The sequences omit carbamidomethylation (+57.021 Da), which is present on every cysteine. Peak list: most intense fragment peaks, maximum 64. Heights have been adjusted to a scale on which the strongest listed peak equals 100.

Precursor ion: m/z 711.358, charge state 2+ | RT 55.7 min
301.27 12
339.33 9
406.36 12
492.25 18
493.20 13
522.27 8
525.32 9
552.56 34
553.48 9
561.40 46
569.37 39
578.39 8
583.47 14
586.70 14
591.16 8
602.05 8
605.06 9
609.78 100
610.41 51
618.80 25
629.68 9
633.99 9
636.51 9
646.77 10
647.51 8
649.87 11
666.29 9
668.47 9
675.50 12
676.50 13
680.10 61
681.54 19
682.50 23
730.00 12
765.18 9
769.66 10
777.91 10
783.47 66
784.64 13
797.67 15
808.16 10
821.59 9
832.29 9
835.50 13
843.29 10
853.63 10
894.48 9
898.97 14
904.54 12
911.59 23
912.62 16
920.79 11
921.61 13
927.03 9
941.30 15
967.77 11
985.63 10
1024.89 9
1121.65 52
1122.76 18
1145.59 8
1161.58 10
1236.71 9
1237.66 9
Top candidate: ANDPLQTLYQMK, almost certain
Mods: none
Chemical formula: C62H100N16O20S
Cleavages seen: 7 of 11
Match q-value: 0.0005
Species: Drosophila melanogaster
Measured neutral mass: 1420.701 Da
Fragment assignments: 406.36 [y3] | 569.37 [y4] | 682.50 [y5] | 783.47 [y6] | 911.59 [y7] | 1121.65 [y9] | 561.40 [y9++] | 1236.71 [y10] | 301.27 [b3] | 853.63 [b8] | 894.48 [y7-NH3] | 552.56 [y9-H2O++] | 835.50 [b8-H2O] | 784.64 [y6 iso1] | 912.62 [y7 iso1] | 1122.76 [y9 iso1]

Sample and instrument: The material is from Drosophila melanogaster. Conditions of this sample: strain: S2; material: cells, immunoprecipitated gel band. Protein digestion was performed with trypsin. Instrument: LTQ Orbitrap Elite; fragmentation: CID. Expect fragment mass errors of up to 0.5 m/z.